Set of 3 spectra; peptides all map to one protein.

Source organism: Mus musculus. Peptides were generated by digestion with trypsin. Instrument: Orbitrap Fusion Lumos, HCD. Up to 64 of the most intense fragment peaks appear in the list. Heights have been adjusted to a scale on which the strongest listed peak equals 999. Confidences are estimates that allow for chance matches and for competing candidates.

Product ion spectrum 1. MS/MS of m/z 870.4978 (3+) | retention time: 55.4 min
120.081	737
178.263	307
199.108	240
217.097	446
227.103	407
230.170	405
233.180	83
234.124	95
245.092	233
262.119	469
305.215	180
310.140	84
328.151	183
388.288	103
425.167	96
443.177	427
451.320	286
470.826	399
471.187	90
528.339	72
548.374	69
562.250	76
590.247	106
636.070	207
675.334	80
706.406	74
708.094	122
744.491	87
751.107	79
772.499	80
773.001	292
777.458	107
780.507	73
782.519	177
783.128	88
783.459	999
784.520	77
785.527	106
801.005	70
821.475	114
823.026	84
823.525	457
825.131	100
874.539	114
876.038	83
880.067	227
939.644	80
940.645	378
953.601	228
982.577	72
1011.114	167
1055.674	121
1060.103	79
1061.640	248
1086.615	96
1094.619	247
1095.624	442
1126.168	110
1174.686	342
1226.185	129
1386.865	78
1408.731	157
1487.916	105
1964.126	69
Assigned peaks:
imm. F	120.081
a2	234.124
b2-17	245.092
b2	262.119
whole tag	305.215
int(PET-18)	310.140
int(PET)	328.151
int(PETD)	443.177
y1	451.320
y3^2	470.826
b4-17	471.187
y4^2	528.339
int(PETDF)	590.247
int(TGK[+304.2071]D)	706.406
y5^2	744.491
y12^3	751.107
y6^2	773.001
y13^3	783.459
y14^3	821.475
y7^2	823.525
y8^2	880.067
y3	940.645
y9^2	953.601
y10^2	1011.114
y4	1055.674
y11^2	1061.640
y12^2	1126.168
y13^2	1174.686
Rank 1: FNPETDFLTGK[+304.2071]DGK[+304.2071]K[+304.2071]
Match confidence: 99%

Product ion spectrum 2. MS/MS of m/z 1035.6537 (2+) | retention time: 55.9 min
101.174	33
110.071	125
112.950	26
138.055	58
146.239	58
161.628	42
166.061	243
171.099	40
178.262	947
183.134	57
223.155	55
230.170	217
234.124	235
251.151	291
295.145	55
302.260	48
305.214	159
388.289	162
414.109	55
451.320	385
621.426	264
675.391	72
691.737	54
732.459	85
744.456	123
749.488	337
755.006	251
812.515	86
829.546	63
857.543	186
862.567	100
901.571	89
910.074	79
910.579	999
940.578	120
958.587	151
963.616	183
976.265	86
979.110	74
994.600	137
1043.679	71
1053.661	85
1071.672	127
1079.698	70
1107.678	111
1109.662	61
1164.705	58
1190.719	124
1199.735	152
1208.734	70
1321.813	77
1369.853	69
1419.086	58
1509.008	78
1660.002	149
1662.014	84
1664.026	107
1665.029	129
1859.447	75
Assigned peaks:
imm. H	110.071
a2	223.155
b2	251.151
whole tag	305.214
y1	451.320
y3	621.426
y4-17	732.459
int(PVDK[+304.2071])	744.456
y4	749.488
y8^2	755.006
y9^2	812.515
int(PVDK[+304.2071]L)	857.543
y5	862.567
y11-18^2	901.571
y11^2	910.579
int(PVDK[+304.2071]LT)	958.587
y6	963.616
y12^2	979.110
b6	994.600
b7	1107.678
b8-18	1190.719
b8	1208.734
b9	1321.813
y8	1509.008
Rank 1: IHPVDK[+304.2071]LTIQGLK[+304.2071]
Match confidence: 99%

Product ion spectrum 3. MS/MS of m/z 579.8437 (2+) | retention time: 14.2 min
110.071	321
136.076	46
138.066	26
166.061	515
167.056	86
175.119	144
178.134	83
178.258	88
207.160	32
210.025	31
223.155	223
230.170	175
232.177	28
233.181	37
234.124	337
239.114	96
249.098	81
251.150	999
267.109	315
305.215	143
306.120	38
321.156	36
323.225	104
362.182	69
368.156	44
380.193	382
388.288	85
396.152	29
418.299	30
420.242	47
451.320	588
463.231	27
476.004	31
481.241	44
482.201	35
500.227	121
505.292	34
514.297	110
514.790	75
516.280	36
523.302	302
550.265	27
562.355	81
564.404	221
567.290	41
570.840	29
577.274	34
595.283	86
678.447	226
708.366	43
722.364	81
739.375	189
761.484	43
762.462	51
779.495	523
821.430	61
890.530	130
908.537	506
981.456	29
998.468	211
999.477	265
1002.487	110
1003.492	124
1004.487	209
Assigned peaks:
imm. H	110.071
a2	223.155
int(HE-28)	239.114
int(HE-18)	249.098
b2	251.150
int(HE)	267.109
whole tag	305.215
b3-18	362.182
int(HET)	368.156
b3	380.193
y1	451.320
b4-18	463.231
b4	481.241
int(HETN)	482.201
y6-18^2	514.297
y6-17^2	514.790
y6^2	523.302
y2	564.404
a5	567.290
parent-18^2	570.840
b5-18	577.274
b5	595.283
y3	678.447
b6	708.366
y4-18	761.484
y4-17	762.462
y4	779.495
y5-18	890.530
y5	908.537
Rank 1: IHETNLK[+304.2071]
Match confidence: 99%

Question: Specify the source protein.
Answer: Aconitate hydratase, mitochondrial (Aco2, Q99KI0).

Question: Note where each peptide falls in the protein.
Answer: FNPETDFLTGKDGKK (507-521), IHETNLK (694-700), IHPVDKLTIQGLK (718-730).

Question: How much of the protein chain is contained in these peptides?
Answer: Covered residues: 35/780 (4%).